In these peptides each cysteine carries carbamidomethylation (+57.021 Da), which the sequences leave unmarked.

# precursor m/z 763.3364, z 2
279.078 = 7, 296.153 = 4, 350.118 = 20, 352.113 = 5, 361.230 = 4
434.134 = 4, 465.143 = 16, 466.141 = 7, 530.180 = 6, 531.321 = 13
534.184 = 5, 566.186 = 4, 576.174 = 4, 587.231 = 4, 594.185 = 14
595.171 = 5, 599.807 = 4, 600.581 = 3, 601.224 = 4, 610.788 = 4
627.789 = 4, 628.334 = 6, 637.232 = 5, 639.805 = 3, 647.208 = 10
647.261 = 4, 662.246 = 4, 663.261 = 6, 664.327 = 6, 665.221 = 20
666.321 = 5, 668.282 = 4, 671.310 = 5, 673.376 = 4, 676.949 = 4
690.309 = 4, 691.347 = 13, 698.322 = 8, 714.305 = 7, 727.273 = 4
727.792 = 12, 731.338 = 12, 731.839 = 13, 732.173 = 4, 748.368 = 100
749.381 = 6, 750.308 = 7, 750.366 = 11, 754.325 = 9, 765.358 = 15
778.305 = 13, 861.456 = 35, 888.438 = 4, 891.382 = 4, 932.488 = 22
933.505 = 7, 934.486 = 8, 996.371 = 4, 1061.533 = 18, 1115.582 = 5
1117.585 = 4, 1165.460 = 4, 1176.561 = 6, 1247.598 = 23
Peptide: M(+15.99)MADEALGCGLVSR
Probability correct: 0.65
Other possibilities: MM(+15.99)ADEALGCGLVSR, probability 0.35
Peak annotations for the leading candidate: y(7) 748.368 | y(8) 861.456 | y(12) 1247.598 | y(9) 932.488 | b(3) 350.118 | b(6) 665.221 | y(10) 1061.533 | b(4) 465.143 | b(5) 594.185 | y(5) 531.321 | y(6) 691.347 | b(7) 778.305 | y(7)-NH3 731.338 | b(6)-H2O 647.208 | p-H2O++ 754.325 | b(2) 279.078 | b(7)-CH4SO 714.305 | a(7) 750.308 | y(11) 1176.561 | b(5)-H2O 576.174 | b(6)-CH4SO 601.224 | a(5) 566.186 | b(11) 1165.460

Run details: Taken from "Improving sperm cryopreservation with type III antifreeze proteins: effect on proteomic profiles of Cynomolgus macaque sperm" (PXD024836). Sample conditions: organism: Macaca fascicularis; material: sperm. Proteins were proteolysed with trypsin. Analysis was carried out on timsTOF Pro.